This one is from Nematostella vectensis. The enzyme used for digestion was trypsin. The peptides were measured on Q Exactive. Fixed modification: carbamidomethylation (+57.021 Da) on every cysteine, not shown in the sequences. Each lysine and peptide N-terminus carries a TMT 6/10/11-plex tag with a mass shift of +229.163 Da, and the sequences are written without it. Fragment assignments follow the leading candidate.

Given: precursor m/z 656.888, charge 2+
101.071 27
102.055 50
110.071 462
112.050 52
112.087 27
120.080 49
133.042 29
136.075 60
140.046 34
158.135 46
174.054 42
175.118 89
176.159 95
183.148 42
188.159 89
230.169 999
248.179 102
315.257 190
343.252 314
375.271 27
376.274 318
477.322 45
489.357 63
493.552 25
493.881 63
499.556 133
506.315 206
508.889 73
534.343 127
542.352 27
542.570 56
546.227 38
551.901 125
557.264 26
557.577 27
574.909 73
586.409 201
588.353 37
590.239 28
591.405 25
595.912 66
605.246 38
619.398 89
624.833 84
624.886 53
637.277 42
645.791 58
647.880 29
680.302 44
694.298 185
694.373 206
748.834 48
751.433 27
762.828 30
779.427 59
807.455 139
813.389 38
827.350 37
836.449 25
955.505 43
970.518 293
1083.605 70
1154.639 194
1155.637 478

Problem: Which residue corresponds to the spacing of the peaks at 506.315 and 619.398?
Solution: Gap 113.083: leucine or isoleucine (L/I), residue mass 113.084.

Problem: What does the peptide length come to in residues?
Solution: Its length is 7 residues.

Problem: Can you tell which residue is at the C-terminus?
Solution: K, that is, lysine.

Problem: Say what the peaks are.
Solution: whole tag at 230.169, y1 at 376.274, b1 at 343.252, y6 at 970.518, b2 at 506.315, y4 at 694.373, a1 at 315.257, y5 at 807.455, y3 at 534.343, b3 at 619.398, immonium Y at 136.075, b4 at 779.427, y2 at 477.322, immonium C(cam) at 133.042, precursor-18^2 at 647.880, a4 at 751.433, a3 at 591.405, b5 at 836.449

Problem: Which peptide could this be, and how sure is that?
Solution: IYLCGTK
ID confidence: 99%

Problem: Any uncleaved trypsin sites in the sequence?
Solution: There are none.